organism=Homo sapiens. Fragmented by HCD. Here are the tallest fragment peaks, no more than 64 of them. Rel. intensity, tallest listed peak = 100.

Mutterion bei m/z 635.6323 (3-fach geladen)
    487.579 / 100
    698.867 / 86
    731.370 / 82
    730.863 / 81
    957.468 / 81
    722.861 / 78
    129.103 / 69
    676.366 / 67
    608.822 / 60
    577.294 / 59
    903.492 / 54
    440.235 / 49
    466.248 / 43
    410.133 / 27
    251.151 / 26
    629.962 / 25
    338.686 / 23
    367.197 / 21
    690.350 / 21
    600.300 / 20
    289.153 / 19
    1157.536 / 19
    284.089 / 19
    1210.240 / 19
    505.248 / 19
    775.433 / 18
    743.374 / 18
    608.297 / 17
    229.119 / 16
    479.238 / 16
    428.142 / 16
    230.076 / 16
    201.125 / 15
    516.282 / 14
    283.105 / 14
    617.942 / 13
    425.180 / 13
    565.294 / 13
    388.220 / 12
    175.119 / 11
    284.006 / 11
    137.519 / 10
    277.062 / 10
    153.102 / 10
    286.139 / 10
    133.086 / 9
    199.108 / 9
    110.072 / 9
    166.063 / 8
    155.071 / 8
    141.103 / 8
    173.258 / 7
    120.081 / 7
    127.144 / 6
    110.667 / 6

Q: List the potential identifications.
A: QGDGSPM[Oxidation]ANGAGAVVHHQR, secure, 99%

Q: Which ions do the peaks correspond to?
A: {"imm(H)": 110.072, "y1": 175.119, "internal GDG": 230.076, "b3-H2O": 283.105, "b3-NH3": 284.089, "y4^2": 289.153, "y5^2": 338.686, "y6^2": 388.220, "b5-NH3": 428.142, "y3": 440.235, "y10^2": 516.282, "y4": 577.294, "y12-NH3^2": 600.300, "y12^2": 608.822, "p-NH3^3": 629.962, "y5": 676.366, "y14-CH4SO^2": 698.867, "y14^2": 730.863, "y14^2 13C": 731.370, "y6": 775.433, "y8": 903.492}

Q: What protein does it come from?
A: Epsin-3 (EPN3, Q9H201), residues 260 to 278.

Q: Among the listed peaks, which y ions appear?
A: y1, y3, y4, y5, y6, y8, y10, y12 and y14.

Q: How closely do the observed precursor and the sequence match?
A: Theoretical m/z 635.6309; mass error +2.3 ppm.